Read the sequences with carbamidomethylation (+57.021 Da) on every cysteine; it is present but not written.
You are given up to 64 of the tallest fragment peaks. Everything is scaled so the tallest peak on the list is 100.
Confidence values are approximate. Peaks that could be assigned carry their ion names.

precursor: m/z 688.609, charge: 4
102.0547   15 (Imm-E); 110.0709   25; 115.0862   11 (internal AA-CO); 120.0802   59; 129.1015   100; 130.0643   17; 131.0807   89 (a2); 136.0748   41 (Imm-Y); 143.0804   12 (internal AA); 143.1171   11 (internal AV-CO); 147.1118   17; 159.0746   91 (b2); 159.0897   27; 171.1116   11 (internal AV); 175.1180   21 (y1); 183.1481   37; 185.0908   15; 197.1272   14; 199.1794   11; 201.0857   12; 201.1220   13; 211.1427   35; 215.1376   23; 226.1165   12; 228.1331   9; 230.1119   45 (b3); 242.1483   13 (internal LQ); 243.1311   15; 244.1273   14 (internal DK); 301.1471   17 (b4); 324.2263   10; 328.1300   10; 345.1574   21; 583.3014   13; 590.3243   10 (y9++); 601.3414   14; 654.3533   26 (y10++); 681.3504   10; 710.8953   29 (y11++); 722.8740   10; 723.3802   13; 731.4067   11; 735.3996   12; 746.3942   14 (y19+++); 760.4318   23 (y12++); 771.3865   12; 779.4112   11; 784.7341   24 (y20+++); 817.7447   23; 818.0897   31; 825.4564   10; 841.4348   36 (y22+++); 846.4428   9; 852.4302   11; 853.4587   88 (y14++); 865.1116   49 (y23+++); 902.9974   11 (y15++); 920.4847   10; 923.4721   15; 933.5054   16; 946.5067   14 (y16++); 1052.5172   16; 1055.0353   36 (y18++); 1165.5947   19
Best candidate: SAAAVDKGCSVGEVLQSVLRYEKER (prob. 99%)
Elemental formula: C116H195N35O40S
Calculated monoisotopic mass: 2750.4021 Da
Share of listed intensity explained: 50%
Bond coverage: 14 of 24
From protein: A-kinase anchor protein 3 (AKAP3, O75969)
Organism: Homo sapiens
Residues the ladder does not order: S1-A2, G8-C9, G12-E13, S17-E24

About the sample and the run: Species of origin: Homo sapiens. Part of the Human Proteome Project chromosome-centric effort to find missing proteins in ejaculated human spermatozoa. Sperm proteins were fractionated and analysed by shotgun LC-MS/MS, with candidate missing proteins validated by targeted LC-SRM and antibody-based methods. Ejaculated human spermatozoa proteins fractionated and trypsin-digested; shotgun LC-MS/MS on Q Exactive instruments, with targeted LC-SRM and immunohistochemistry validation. Experimental condition: material: ejaculated spermatozoa. These are HCD spectra.